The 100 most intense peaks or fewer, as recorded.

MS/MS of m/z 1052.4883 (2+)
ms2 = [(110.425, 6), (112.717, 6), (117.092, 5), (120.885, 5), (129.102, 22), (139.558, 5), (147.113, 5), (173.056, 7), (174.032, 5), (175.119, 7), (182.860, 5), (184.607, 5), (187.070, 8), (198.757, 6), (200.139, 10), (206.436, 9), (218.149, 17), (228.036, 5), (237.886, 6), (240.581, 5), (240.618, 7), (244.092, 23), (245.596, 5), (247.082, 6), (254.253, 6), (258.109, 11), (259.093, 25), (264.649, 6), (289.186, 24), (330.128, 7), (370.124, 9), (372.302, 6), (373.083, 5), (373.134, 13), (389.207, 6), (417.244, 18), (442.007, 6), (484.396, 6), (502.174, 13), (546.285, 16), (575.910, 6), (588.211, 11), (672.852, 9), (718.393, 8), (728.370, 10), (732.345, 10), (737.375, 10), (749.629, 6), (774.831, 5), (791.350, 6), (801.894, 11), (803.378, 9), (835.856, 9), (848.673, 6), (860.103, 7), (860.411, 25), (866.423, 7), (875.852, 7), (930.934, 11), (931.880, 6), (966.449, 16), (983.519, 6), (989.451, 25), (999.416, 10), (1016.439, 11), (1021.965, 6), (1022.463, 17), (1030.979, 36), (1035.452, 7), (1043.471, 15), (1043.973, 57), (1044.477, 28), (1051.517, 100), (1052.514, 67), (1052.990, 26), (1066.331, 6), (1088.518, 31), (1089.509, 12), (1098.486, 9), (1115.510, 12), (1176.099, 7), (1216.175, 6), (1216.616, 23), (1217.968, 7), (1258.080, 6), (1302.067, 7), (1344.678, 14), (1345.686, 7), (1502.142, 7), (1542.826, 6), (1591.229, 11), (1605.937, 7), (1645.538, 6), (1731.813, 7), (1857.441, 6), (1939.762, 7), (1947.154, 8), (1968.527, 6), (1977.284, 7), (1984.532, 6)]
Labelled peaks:
147.113	y1
218.149	y2
289.186	y3
417.244	y4
546.285	y5
732.345	y7
803.378	y8
860.411	y9
989.451	y10
1088.518	y11
1216.616	y12
672.852	y13 2+
737.375	y14 2+
801.894	y15 2+
1731.813	y16
866.423	y16 2+
930.934	y17 2+
966.449	y18 2+
173.056	b1
244.092	b2
373.134	b3
502.174	b4
1016.439	b8
1115.510	b9
129.102	y1-H2O
200.139	y2-H2O
728.370	y14-H2O 2+
999.416	b8-NH3
1098.486	b9-NH3
835.856	b15-NH3 2+
1043.471	p-H2O 2+
1043.973	p-NH3 2+
187.070	int EG
258.109	int EQ
259.093	int EE
330.128	int AEE
1044.477	p-NH3 2+ isotope
Match: [+43.0058]-EAEEEEKKVEGAGEEQAAK 99%
Elemental formula: C85H138N24O38; Monoisotopic mass: 2102.9604 Da; Precursor error: +0.8 ppm; Intensity explained: 47%; Bonds covered: 17 of 18; Species: Homo sapiens; Order not fixed by the main ion series: G13-E14

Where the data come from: Species of origin: Homo sapiens. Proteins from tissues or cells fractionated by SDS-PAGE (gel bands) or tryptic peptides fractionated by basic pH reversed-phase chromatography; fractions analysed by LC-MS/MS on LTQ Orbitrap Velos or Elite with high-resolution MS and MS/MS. Recorded for this sample: clinical group: histologically normal; time: adult; material: spinal cord; extract: basic reversed-phase peptide fractionation; method: basic reversed-phase fractionation, LTQ Orbitrap Elite; fraction: 08. Proteolysis was carried out with trypsin. The data were collected using HCD fragmentation.